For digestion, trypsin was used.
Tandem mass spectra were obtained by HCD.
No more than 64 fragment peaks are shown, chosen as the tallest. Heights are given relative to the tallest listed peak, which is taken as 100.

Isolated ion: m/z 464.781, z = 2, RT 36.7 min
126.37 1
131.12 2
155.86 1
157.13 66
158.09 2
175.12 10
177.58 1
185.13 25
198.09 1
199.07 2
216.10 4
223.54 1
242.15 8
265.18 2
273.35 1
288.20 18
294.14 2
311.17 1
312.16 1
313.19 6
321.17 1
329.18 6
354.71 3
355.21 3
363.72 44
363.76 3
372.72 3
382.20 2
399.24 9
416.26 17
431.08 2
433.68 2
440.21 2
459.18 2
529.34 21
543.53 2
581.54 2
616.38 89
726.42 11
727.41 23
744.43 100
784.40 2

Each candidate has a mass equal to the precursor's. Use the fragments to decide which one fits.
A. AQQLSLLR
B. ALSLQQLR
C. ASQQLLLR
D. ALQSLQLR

The answer is D.

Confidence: 99%
Assigned peaks:
175.12 y1
288.20 y2
416.26 y3
529.34 y4
265.18 y4++
616.38 y5
744.43 y6
372.72 y6++
185.13 b2
313.19 b3
158.09 y1-NH3
399.24 y3-NH3
726.42 y6-H2O
727.41 y6-NH3
363.72 y6-H2O++
382.20 b4-H2O
157.13 a2
198.09 internal QS-H2O
216.10 internal QS
242.15 internal LQ
311.17 internal LQS-H2O
329.18 internal LQS